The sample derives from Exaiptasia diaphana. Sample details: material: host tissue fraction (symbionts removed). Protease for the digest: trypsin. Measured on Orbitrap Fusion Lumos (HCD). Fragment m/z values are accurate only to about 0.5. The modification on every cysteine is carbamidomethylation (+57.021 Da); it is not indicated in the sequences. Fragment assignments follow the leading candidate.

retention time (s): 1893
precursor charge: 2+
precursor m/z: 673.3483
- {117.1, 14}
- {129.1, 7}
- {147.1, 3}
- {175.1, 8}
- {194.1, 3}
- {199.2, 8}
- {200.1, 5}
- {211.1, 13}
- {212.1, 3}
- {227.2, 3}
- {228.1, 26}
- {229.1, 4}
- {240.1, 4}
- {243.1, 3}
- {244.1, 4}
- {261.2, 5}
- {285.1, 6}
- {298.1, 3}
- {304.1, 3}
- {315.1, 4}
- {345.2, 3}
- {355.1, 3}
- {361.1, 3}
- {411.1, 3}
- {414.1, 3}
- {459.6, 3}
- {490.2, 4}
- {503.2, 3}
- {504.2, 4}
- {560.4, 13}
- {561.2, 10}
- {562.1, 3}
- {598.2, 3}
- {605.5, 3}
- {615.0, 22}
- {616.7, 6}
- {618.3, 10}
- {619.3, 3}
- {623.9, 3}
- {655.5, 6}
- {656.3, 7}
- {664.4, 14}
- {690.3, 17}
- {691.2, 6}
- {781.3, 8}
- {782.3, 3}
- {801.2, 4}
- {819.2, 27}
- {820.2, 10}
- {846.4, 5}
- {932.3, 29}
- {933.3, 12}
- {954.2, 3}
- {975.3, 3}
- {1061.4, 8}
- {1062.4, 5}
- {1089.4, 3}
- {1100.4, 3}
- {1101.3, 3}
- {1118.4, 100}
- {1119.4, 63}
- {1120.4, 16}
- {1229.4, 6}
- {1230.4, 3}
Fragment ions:
| m/z | ion |
|---|---|
| 175.1 | y1 +R |
| 345.2 | y3 +AV |
| 618.3 | y6 +ASD |
| 781.3 | y7 +Y |
| 975.3 | y9 +GH |
| 560.4 | y11++ +GS |
| 616.7 | y12++ +I |
| 227.2 | b2 +LI |
| 1101.3 | y11-H2O |
| 199.2 | a2 |
| 664.4 | parent-H2O++ |
| 619.3 | y6 13C |
| 782.3 | y7 13C |
Call: LIGSGHYASDAVR - 99%
PTMs: none
Elemental formula: C58H92N18O19
Intensity explained: 14%
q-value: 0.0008